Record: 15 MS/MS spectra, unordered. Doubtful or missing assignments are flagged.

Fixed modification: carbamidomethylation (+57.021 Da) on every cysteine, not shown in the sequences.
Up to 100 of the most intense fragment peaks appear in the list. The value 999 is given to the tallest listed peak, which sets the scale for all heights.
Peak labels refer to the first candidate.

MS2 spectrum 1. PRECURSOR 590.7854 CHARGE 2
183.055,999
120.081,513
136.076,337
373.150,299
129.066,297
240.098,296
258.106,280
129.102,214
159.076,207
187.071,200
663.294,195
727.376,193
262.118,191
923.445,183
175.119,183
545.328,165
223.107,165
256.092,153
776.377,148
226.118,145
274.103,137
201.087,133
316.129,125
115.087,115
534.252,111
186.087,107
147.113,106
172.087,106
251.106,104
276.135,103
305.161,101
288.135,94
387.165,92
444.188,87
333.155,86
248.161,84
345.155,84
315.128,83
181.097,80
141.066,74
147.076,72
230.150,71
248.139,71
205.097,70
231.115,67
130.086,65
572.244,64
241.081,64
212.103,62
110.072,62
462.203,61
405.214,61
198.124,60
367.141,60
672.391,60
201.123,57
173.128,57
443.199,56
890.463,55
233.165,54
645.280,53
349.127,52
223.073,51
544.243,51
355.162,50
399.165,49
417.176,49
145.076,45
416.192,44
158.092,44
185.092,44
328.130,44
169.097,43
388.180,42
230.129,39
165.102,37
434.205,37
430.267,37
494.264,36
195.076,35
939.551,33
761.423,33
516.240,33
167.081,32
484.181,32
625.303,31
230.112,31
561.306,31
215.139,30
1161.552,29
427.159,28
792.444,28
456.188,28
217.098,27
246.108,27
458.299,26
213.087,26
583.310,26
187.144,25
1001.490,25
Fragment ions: nothing assigned
Candidate sequences: none found

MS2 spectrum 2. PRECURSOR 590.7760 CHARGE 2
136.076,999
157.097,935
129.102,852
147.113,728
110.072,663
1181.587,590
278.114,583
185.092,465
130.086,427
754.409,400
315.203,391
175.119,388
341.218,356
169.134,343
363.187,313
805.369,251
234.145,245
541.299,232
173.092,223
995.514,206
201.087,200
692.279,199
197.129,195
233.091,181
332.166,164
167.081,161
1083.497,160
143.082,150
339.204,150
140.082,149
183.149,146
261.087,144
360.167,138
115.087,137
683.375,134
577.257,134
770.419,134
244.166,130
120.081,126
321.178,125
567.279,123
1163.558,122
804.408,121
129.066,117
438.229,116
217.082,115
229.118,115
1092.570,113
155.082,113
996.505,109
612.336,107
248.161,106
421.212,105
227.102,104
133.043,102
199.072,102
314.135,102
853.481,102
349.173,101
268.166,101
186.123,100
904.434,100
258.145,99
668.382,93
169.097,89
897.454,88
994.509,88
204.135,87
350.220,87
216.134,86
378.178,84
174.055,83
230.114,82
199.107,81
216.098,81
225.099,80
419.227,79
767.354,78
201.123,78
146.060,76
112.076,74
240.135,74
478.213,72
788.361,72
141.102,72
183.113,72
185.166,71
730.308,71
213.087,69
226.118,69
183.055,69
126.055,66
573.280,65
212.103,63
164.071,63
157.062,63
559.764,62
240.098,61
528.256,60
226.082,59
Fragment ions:
129.102 y1-H2O
130.086 y1-NH3
147.113 y1
216.134 y2-H2O
234.145 y2
363.187 y3
478.213 y4
Candidate sequences:
- KRDTDSDESK: 0.65
- something unlisted: 0.35

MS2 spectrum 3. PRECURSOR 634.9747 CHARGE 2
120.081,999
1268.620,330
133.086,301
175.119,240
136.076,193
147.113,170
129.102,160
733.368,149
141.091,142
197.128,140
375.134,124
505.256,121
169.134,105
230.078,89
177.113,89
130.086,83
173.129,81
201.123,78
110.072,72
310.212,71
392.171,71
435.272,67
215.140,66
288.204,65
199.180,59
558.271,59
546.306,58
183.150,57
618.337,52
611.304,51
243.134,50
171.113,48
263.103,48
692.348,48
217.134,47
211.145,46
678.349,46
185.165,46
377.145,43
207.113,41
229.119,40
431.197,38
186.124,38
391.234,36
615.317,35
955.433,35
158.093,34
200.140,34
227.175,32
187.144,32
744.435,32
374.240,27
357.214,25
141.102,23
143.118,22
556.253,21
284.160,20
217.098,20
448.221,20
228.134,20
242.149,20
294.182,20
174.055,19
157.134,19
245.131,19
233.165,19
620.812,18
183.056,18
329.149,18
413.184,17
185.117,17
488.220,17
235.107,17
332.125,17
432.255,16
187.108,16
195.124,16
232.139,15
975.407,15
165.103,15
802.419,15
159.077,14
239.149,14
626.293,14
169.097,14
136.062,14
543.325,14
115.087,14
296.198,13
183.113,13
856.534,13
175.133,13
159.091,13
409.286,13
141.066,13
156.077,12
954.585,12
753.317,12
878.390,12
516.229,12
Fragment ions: nothing assigned
Candidate sequences: no confident match

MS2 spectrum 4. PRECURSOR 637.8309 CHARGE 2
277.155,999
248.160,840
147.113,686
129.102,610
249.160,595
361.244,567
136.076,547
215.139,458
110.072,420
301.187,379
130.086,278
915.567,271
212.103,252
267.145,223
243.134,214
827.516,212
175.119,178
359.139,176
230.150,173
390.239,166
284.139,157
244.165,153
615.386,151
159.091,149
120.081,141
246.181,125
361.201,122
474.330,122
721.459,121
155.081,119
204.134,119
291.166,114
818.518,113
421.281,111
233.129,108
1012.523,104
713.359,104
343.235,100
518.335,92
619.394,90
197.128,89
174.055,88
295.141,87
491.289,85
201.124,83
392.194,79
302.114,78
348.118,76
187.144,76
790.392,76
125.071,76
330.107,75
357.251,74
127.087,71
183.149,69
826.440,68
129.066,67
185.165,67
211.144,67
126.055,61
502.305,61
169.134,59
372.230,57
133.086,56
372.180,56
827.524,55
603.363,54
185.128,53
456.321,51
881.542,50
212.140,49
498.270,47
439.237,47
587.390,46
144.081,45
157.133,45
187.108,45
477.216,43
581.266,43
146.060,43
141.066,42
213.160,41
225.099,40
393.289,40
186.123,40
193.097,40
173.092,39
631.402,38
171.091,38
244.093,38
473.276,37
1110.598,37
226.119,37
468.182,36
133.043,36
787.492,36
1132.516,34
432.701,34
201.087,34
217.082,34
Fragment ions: nothing assigned
Candidate sequences: no reliable match

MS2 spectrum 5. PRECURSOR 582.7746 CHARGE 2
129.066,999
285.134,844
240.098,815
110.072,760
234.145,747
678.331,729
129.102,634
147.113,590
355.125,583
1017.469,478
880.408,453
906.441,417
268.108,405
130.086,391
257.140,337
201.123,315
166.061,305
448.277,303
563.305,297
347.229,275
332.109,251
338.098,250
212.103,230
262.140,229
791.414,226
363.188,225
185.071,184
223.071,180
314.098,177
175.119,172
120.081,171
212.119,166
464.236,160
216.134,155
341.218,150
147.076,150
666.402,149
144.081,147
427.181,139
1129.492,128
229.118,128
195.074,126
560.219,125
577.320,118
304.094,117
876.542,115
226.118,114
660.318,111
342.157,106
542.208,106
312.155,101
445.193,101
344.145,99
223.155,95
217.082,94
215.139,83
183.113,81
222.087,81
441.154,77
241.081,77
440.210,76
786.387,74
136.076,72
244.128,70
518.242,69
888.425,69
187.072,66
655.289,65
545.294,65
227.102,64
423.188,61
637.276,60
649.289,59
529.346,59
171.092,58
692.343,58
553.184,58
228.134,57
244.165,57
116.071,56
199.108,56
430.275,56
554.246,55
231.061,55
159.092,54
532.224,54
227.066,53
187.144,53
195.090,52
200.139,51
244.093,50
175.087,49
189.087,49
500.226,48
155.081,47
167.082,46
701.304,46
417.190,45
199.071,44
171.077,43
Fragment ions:
129.102 y1-H2O
130.086 y1-NH3
147.113 y1
216.134 y2-H2O
234.145 y2
240.098 b2-H2O
241.081 b2-NH3
314.098 int. DDT-H2O
332.109 int. DDT
344.145 int. DLD
347.229 y3
355.125 b3-H2O
445.193 int. LDDT
448.277 y4
545.294 y5-H2O
563.305 y5
660.318 y6-H2O
678.331 y6
791.414 y7
888.425 y8-H2O
906.441 y8
1017.469 y9-NH3
Candidate sequences:
- EQDLDDTLSK picked at isotope +1: 0.90
Elemental formula: C47H78N12O22; Residues the ladder does not order: E1-Q2

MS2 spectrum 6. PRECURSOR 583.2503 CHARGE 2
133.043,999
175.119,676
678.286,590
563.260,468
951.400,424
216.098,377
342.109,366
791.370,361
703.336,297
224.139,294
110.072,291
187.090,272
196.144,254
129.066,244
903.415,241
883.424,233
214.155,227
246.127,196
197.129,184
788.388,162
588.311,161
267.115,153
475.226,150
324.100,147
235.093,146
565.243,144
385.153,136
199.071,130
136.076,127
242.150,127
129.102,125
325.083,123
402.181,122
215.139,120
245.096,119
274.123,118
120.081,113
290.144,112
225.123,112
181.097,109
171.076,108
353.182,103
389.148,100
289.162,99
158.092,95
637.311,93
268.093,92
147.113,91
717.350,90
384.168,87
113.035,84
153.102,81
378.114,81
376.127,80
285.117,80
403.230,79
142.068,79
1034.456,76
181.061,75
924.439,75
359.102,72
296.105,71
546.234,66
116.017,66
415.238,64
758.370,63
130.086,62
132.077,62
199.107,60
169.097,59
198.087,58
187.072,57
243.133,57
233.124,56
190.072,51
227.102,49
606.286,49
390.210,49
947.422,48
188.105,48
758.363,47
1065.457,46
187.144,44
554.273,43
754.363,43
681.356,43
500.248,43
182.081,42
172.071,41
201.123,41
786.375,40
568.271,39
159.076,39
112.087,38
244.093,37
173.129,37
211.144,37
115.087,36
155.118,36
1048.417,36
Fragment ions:
112.087 immonium R-NH3
158.092 y1-NH3
175.119 y1
235.093 a2
289.162 y3
378.114 b3
475.226 y5
588.311 y6
717.350 y7
788.388 y8
903.415 y9
1034.456 y10
Candidate sequences:
- MMDAELGEGGR: 0.90
Elemental formula: C45H76N14O18S2; Residues the ladder does not order: G7-E8

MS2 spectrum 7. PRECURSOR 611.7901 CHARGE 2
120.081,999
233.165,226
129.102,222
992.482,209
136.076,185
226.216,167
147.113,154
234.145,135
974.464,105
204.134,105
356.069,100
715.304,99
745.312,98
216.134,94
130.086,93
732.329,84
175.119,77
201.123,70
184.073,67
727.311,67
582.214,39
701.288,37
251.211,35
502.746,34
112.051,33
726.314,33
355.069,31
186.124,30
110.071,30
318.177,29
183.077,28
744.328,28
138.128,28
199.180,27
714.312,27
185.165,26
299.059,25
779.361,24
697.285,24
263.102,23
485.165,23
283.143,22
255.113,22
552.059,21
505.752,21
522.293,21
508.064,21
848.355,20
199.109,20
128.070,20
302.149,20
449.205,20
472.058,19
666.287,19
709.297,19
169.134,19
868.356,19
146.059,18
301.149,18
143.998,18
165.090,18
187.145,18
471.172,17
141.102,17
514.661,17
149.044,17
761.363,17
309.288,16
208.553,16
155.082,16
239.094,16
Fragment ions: nothing assigned
Candidate sequences: not identified

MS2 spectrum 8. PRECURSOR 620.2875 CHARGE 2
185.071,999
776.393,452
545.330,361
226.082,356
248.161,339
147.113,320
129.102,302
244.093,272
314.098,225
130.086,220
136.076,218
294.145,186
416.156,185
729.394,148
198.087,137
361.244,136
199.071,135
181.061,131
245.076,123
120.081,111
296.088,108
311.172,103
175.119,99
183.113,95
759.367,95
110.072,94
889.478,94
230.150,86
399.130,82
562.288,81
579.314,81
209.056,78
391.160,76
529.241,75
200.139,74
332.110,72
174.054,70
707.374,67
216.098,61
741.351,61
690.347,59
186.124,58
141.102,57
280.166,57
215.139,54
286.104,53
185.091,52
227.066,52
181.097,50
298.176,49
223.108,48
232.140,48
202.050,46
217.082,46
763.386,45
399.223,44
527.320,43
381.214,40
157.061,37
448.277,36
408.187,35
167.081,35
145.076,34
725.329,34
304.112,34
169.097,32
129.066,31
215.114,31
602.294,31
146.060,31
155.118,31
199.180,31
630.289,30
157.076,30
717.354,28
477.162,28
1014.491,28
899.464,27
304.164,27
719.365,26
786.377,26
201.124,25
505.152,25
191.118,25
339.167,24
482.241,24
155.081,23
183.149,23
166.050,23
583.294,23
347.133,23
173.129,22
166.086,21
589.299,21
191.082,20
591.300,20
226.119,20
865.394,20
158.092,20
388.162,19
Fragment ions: nothing assigned
Candidate sequences: unassigned

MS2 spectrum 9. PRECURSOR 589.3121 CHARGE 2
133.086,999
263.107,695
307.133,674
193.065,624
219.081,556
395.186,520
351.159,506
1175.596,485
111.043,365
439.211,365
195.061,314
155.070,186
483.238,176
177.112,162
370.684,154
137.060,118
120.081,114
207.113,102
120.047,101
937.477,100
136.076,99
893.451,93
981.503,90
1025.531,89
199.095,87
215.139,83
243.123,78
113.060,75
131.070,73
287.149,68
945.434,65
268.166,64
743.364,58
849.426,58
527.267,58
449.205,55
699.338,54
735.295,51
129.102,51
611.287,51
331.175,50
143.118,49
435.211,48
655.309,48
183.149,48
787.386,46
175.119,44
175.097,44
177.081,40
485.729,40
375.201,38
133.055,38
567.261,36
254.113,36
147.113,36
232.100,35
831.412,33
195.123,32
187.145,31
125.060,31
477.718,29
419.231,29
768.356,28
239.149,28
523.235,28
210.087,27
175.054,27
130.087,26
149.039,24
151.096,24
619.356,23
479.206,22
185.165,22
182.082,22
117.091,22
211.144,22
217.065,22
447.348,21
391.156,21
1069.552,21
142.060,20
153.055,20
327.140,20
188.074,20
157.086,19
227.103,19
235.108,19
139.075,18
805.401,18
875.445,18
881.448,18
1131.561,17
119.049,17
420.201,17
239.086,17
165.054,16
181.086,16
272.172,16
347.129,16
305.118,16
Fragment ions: nothing assigned
Candidate sequences: unassigned

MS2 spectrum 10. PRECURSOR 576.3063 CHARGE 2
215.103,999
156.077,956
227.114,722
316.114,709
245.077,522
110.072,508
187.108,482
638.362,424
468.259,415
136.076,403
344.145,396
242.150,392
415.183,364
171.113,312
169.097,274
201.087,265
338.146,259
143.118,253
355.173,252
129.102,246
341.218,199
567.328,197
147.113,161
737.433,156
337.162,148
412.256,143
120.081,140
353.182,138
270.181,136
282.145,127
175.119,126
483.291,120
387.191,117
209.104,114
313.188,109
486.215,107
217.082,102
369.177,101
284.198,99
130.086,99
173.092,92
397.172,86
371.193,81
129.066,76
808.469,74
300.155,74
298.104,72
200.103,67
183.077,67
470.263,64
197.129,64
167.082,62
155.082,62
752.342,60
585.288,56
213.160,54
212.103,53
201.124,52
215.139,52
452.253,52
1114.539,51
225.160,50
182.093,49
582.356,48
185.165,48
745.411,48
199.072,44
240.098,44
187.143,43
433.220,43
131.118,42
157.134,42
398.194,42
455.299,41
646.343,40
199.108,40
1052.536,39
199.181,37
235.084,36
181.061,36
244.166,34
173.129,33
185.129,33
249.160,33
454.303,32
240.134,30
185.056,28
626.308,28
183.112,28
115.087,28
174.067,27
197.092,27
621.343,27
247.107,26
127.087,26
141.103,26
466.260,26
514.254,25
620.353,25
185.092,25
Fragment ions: nothing assigned
Candidate sequences: unknown

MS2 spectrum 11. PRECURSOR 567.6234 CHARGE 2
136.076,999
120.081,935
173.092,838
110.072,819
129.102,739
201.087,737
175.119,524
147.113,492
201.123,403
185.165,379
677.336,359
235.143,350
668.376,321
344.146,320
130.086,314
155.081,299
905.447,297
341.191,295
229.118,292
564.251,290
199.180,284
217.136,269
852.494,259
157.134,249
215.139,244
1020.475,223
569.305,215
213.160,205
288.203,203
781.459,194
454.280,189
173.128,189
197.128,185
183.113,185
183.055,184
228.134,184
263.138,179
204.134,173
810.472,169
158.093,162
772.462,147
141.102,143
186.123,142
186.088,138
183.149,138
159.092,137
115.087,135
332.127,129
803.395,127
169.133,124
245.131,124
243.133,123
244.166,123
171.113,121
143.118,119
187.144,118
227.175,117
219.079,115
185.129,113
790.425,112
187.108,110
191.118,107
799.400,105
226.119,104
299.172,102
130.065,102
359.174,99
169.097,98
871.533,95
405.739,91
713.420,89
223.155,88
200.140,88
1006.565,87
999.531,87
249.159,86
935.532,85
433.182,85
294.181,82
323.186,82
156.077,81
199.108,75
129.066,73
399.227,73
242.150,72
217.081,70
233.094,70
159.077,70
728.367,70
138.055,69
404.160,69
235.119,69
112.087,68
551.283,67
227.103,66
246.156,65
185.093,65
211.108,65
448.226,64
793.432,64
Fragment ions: nothing assigned
Candidate sequences: no confident match

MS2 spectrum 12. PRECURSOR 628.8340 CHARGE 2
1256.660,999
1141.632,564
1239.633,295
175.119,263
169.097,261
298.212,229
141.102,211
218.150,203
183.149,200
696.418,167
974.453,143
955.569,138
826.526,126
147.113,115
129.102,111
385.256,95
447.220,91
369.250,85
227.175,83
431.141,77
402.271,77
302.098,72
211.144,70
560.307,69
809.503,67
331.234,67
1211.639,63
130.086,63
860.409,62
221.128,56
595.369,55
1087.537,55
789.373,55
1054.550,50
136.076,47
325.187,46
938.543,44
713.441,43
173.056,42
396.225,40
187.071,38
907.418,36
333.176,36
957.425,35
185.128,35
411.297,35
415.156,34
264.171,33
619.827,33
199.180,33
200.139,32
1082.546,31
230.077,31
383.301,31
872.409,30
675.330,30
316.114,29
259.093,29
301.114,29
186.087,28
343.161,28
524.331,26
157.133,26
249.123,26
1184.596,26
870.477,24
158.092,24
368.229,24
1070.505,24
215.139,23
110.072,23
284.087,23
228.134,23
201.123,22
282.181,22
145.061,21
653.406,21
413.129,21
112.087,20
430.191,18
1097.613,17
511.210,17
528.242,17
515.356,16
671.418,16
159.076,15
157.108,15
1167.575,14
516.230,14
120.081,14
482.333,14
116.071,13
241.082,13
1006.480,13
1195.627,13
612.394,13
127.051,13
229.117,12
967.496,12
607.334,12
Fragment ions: nothing assigned
Candidate sequences: unknown

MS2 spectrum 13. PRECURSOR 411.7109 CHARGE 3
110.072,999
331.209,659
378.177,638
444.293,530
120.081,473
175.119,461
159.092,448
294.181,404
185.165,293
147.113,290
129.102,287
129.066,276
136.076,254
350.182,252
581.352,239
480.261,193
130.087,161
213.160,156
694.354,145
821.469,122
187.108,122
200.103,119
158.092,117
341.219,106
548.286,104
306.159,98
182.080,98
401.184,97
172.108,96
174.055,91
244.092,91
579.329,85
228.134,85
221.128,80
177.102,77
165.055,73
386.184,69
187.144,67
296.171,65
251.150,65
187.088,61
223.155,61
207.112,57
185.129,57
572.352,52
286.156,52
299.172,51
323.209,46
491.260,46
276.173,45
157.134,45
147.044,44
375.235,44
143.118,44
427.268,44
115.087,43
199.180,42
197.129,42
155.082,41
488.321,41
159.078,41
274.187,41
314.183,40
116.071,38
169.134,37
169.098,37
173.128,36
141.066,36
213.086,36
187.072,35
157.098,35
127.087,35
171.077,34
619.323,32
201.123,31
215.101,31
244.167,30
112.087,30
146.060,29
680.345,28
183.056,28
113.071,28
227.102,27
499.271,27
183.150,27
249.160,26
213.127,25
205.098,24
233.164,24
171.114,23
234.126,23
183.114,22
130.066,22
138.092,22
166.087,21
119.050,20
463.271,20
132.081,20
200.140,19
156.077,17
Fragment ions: nothing assigned
Candidate sequences: unidentified

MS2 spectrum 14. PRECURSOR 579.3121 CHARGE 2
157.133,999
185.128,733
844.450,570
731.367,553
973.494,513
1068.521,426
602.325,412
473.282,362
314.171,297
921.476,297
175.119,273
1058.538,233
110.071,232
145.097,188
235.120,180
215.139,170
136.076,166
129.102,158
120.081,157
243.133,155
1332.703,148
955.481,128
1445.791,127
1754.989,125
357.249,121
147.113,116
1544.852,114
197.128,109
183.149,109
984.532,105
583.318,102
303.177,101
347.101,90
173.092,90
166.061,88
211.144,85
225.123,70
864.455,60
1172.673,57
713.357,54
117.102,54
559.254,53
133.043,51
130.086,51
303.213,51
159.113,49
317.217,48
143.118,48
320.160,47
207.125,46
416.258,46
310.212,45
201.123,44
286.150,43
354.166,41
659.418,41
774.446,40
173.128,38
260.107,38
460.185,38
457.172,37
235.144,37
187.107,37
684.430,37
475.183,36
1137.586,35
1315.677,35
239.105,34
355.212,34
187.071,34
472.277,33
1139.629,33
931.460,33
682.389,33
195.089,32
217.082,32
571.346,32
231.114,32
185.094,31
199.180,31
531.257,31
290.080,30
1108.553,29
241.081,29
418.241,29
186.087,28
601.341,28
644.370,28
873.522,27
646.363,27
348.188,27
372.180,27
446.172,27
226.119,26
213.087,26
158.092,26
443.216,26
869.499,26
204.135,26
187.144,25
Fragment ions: nothing assigned
Candidate sequences: unassigned

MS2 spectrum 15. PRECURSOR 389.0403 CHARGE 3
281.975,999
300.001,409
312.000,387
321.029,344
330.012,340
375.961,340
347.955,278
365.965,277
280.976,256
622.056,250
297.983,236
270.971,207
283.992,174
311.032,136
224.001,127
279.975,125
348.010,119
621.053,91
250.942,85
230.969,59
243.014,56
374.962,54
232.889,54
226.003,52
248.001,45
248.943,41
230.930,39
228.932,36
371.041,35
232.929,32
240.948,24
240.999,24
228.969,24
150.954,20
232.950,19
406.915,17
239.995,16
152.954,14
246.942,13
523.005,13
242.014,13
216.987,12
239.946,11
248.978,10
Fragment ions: nothing assigned
Candidate sequences: unassigned

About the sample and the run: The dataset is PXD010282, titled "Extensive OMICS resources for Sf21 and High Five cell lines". Species in the dataset: Spodoptera frugiperda and Trichoplusia ni. Proteins were proteolysed with trypsin. Charge deconvolution was applied to those fragments whose charge was readable.